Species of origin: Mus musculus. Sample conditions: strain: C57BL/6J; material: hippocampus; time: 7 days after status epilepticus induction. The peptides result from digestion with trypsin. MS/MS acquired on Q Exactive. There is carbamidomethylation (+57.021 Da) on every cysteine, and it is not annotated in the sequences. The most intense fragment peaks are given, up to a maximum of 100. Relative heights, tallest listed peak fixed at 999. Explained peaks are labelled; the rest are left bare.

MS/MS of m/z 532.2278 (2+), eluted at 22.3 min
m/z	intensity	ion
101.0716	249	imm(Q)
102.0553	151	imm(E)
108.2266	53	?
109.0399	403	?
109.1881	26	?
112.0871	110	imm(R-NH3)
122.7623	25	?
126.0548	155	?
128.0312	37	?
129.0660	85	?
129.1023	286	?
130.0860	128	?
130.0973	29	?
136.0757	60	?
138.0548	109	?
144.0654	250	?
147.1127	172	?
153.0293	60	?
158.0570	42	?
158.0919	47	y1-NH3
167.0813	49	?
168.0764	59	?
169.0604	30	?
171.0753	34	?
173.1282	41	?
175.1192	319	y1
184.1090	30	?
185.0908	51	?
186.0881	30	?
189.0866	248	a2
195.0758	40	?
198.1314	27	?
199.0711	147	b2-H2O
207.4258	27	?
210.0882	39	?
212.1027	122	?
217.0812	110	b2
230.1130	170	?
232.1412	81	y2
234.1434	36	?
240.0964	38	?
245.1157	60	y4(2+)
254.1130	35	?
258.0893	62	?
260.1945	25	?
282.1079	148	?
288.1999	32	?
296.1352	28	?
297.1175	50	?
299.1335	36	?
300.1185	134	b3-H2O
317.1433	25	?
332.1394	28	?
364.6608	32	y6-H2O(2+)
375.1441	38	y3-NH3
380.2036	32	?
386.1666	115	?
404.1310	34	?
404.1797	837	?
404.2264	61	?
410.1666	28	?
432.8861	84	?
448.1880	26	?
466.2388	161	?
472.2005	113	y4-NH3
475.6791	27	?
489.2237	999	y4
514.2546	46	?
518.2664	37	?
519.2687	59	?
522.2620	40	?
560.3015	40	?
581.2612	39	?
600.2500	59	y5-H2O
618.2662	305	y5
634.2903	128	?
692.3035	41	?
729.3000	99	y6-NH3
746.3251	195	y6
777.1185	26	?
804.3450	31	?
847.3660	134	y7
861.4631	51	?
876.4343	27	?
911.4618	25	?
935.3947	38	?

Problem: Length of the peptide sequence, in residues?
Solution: Its length is 9 residues.

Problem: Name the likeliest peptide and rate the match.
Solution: DTTQEPCGR (99%)

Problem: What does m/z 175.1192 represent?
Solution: m/z 175.1192 = y1; the last residue (R), charge 1+.

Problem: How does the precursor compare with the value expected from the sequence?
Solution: The mass error is +1.0 ppm, as the calculated m/z is 532.2273.